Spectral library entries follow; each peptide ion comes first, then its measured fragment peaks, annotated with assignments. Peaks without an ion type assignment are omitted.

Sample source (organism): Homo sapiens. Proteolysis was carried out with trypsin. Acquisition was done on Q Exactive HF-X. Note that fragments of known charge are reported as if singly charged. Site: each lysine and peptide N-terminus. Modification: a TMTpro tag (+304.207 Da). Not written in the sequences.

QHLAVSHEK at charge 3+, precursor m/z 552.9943
110.072	79	imm H
197.104	7	int SH-CO
225.099	11	int SH
239.114	3	int HE-CO
249.099	4	int HE-H2O
251.150	4	int HL
267.109	4	int HE
305.215	16	tag ion
322.188	3	int HLA
354.142	6	int SHE
359.215	14	y3++
402.731	4	y4++
405.279	3	a1+
433.274	34	b1+
451.321	32	y1+
461.776	4	b6-H2O++
470.782	3	b6++
542.338	26	a2+
562.354	4	y2-H2O+
570.333	100	b2+
580.364	31	y2+
603.833	3	b8++
612.858	3	y8++
655.421	3	a3+
683.417	54	b3+
717.424	11	y3+
754.455	55	b4+
786.441	3	y4-H2O+
804.456	23	y4+
825.531	4	a5+
853.526	8	b5+
903.523	7	y5+
922.546	7	b6-H2O+
940.558	4	b6+
974.557	4	y6+
1087.641	3	y7+
Probability correct: 0.99

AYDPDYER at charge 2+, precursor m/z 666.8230
112.087	3	imm R-NH3
136.076	11	imm Y
157.108	1	y1-H2O+
158.093	4	y1-NH3+
175.119	32	y1+
185.092	1	int DP-CO
213.087	8	int DP
265.118	3	int YE-CO
279.098	1	int YD
287.135	3	y2-NH3+
293.113	3	int YE
304.162	2	y2+
305.214	3	tag ion
348.256	3	a1+
376.150	4	int YDP
376.251	6	b1+
450.198	4	y3-NH3+
467.225	47	y3+
505.193	4	int PDYE
511.321	1	a2+
539.316	4	b2+
565.225	3	y4-NH3+
582.253	1	y4+
654.343	27	b3+
661.294	1	y5-H2O+
662.279	9	y5-NH3+
679.305	100	y5+
777.306	2	y6-NH3+
866.423	8	b5+
1332.640	5	precursor+
Probability correct: 0.99

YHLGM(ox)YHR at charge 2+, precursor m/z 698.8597
110.072	53	imm H
112.087	8	imm R-NH3
157.109	8	y1-H2O+
158.092	13	y1-NH3+
175.119	100	y1+
295.153	28	y2-NH3+
305.214	17	tag ion
312.178	20	y2+
388.225	7	b4++
440.283	35	a1+
458.215	20	y3-NH3+
461.744	7	b5++
468.278	47	b1+
475.241	28	y3+
558.278	9	y4-CH4SO+
577.342	25	a2+
605.337	43	b2+
615.300	28	y5-CH4SO+
690.426	9	a3+
718.422	21	b3+
728.384	32	y6-CH4SO+
775.444	16	b4+
858.480	18	b5-CH4SO+
865.442	47	y7-CH4SO+
1021.551	15	b6-CH4SO+
1204.584	30	b7-H2O+
1396.713	24	precursor+
Probability correct: 0.99

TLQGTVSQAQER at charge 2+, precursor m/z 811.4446
158.092	5	y1-NH3+
175.119	24	y1+
287.135	5	y2-NH3+
304.162	3	y2+
305.214	6	tag ion
378.267	4	a1+
406.262	19	b1+
415.194	4	y3-NH3+
432.221	3	y3+
491.352	3	a2+
503.258	6	y4+
519.347	9	b2+
631.316	3	y5+
647.406	8	b3+
704.428	4	b4+
718.348	9	y6+
787.464	3	b5-H2O+
805.475	9	b5+
817.417	5	y7+
886.532	4	b6-H2O+
904.544	6	b6+
918.465	3	y8+
957.479	5	y9-H2O+
975.486	20	y9+
991.574	3	b7+
1086.519	4	y10-NH3+
1103.546	13	y10+
1119.637	3	b8+
1190.672	4	b9+
1216.629	19	y11+
1621.884	100	precursor+
Probability correct: 0.99

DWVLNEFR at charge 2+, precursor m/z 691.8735
112.087	6	imm R-NH3
120.081	22	imm F
157.108	3	y1-H2O+
158.093	16	y1-NH3+
159.092	13	imm W
175.119	49	y1+
228.134	6	int LN
244.093	5	int NE
258.160	5	int WV-CO
286.154	8	int WV
305.161	13	y2-NH3+
305.214	8	tag ion
322.188	60	y2+
357.177	5	int LNE
420.242	25	b1+
451.230	5	y3+
548.246	8	y4-NH3+
565.273	6	y4+
578.329	4	a2+
606.322	21	b2+
661.331	4	y5-NH3+
677.394	6	a3+
678.359	8	y5+
705.391	29	b3+
777.425	5	y6+
818.475	11	b4+
932.519	8	b5+
946.479	5	y7-NH3+
963.506	100	y7+
1061.561	4	b6+
1382.741	38	precursor+
Probability correct: 0.99

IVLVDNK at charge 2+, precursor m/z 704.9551
213.160	5	int VL
305.214	62	tag ion
390.304	47	a1+
418.299	100	b1+
433.310	4	y1-H2O+
451.320	31	y1+
489.372	6	a2+
517.368	61	b2+
548.337	4	y2-NH3+
565.364	45	y2+
602.457	5	a3+
630.452	52	b3+
680.391	31	y3+
729.520	20	b4+
779.460	22	y4+
844.548	24	b5+
892.543	18	y5+
991.611	16	y6+
Probability correct: 0.99